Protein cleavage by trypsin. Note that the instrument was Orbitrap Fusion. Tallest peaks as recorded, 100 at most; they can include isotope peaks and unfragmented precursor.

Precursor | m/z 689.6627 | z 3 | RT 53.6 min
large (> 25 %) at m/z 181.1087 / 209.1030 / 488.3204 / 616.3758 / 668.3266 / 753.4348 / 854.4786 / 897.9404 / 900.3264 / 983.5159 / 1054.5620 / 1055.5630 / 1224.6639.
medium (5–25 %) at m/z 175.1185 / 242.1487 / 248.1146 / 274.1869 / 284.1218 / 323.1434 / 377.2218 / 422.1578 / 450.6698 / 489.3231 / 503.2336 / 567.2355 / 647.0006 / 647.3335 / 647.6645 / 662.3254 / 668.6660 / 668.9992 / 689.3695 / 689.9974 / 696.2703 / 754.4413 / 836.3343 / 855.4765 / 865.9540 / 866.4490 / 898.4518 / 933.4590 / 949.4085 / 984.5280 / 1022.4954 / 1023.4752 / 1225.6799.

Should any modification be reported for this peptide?
Yes: oxidation on M6 and oxidation on M8.

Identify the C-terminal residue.
Residue: arginine (R).

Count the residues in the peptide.
Residue count: 19.

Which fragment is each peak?
175.1185 [y1] | 274.1869 [y2] | 488.3204 [y4] | 616.3758 [y5] | 753.4348 [y6] | 377.2218 [y6^2+] | 854.4786 [y7] | 983.5159 [y8] | 1054.5620 [y9] | 1224.6639 [y11] | 209.1030 [b2] | 323.1434 [b4] | 567.2355 [b6] | 284.1218 [b6^2+] | 696.2703 [b7] | 422.1578 [b8^2+] | 900.3264 [b9] | 450.6698 [b9^2+] | 248.1146 [b3-H2O] | 503.2336 [b6-CH4SO] | 836.3343 [b9-CH4SO] | 181.1087 [a2] | 668.3266 [precursor-CH4SO^3+] | 242.1487 [int. GLA] | 489.3231 [y4 isotope] | 668.6660 [precursor-CH4SO^3+ isotope] | 668.9992 [precursor-CH4SO^3+ 2nd isotope] | 754.4413 [y6 isotope] | 855.4765 [y7 isotope] | 984.5280 [y8 isotope] | 1055.5630 [y9 isotope]

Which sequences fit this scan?
HAGGPM(+15.99)EM(+15.99)GLAETHQTLVR
ID confidence: 0.99